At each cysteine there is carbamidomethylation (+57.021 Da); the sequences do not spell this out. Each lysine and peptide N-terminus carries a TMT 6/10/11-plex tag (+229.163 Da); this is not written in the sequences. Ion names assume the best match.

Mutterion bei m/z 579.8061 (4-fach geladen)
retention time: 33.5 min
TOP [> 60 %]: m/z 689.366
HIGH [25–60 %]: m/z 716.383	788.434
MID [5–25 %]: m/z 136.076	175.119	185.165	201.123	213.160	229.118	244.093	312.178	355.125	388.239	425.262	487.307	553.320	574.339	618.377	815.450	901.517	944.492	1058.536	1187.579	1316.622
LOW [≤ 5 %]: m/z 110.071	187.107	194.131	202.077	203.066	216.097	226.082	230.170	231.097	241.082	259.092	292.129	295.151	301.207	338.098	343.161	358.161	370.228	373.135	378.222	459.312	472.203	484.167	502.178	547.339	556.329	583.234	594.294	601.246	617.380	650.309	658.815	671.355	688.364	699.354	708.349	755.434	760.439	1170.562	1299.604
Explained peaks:
mz,ion
175.119,y1
312.178,y2
425.262,y3
553.320,y4
716.383,y5
815.450,y6
944.492,y7
1058.536,y8
1187.579,y9
594.294,y9^2
1316.622,y10
658.815,y10^2
708.349,y11^2
301.207,b1
388.239,b2
487.307,b3
574.339,b4
689.366,b5
788.434,b6
901.517,b7
295.151,y2-NH3
699.354,y5-NH3
1170.562,y9-NH3
1299.604,y10-NH3
370.228,b2-H2O
556.329,b4-H2O
671.355,b5-H2O
459.312,a3
760.439,a6
185.165,int(VI-CO)
187.107,int(SV)
201.123,int(VE-CO)
203.066,int(SD)
213.160,int(VI)
216.097,int(EN-CO)
226.082,int(EN-H2O)
229.118,int(VE)
231.097,int(EE-CO)
241.082,int(EE-H2O)
244.093,int(EN)
259.092,int(EE)
292.129,int(YQ)
343.161,int(NEV)
355.125,int(EEN-H2O)
358.161,int(VEE)
373.135,int(EEN)
472.203,int(VEEN)
502.178,int(EENE)
110.071,immonium H
136.076,immonium Y
230.170,tag ion
What it could be:
* ASVSDVIVEENEVYQIHR (confidence 99%)
Elemental formula: C98[13C]4H163N26[15N]O34 | Calculated mass: 2315.1960 Da | Mass error: -0.3 ppm | Share of listed intensity explained: 91% | Source protein: DUF3857 domain-containing protein (EU348_06140, A0A411DK98) | Protein positions: 81-98

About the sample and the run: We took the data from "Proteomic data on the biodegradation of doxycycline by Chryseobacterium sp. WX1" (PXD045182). The analysed material came from Chryseobacterium sp. P567. Conditions of this sample: strain: WX1; material: cells; time: 24 h; medium: doxycycline degradation medium. The peptides result from digestion with trypsin. The peptide ions were fragmented by HCD; the mass spectrometer was Orbitrap Exploris 480.